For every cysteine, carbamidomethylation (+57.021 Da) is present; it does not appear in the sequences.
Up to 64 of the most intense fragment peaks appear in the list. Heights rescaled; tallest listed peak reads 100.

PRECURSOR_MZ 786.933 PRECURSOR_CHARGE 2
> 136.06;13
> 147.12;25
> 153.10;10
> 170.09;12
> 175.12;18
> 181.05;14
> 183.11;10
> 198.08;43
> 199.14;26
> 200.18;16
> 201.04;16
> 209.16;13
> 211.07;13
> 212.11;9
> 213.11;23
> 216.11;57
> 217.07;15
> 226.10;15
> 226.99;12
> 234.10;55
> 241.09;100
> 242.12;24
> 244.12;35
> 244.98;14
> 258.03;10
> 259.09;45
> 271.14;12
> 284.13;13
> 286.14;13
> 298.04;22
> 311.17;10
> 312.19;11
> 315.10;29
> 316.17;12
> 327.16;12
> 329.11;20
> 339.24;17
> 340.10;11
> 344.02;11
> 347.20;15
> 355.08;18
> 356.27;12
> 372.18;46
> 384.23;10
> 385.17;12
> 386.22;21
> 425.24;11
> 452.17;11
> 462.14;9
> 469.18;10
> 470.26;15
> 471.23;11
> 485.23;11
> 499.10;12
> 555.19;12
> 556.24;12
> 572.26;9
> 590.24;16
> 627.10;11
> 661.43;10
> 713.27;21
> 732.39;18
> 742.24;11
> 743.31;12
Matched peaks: y1 = 147.12; y2-H2O = 216.11; y2 = 234.10; b2-H2O = 241.09; b2 = 259.09; y3 = 347.20; b3-NH3 = 355.08; b3 = 372.18; b4 = 485.23; a5 or y6-H2O = 572.26; y6 = 590.24; y7 = 661.43; y8 = 732.39
Shortlist:
1. (carb)-SQLIDKIAAGADISK | 0.85
Formula: C67H117N19O24
Theoretical neutral mass: 1571.8519 Da
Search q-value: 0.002
From protein: DNA-binding protein HU-beta (hupB, P0ACF6)
Neutral mass: 1571.851 Da
Order not shown by the fragments: S1-Q2, D5-I7, G10-D12

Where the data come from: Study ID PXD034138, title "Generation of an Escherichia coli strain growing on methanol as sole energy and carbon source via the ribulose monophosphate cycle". Species sampled: Escherichia coli. The sample: material: cells. The proteins had been digested by trypsin. Data were collected on Orbitrap Fusion Lumos. Low-resolution MS/MS; allow 0.5 m/z on fragment masses.